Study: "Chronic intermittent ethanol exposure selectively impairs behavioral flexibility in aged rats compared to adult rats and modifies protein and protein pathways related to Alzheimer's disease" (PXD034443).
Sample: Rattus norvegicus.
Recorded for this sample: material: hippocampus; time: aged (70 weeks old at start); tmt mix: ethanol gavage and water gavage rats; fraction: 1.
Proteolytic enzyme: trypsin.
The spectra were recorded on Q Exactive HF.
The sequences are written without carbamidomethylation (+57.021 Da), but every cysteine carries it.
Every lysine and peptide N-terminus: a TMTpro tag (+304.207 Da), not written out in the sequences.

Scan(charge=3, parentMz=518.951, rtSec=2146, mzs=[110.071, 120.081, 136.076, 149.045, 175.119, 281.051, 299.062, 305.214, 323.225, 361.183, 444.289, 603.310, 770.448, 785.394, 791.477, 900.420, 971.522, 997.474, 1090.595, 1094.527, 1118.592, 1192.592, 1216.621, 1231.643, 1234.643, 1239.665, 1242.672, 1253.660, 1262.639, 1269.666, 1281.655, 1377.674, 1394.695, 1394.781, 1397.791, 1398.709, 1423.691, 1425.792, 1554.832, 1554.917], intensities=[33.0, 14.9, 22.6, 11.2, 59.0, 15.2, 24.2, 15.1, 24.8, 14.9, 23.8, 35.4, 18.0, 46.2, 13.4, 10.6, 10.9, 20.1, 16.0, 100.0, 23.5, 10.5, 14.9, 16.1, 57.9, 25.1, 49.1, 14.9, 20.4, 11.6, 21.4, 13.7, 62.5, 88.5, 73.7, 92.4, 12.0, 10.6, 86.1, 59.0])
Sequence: RPPDNSFYVR (99%)
Molecular formula: C64[13C]7H108N18[15N]2O19; Calculated monoisotopic mass: 1553.8275 Da; Backbone bonds with an ion: 8 of 9; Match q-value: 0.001; Measured neutral mass: 1553.831 Da
Assigned peaks: 175.12: y(1), 785.39: y(6), 900.42: y(7), 997.47: y(8), 1094.53: y(9), 770.45: b(4), 971.52: b(6), 1118.59: b(7), 1281.66: b(8), 1090.60: a(7), 1253.66: a(8), 1554.83: p, 120.08: imm F, 136.08: imm Y, 305.21: intact tag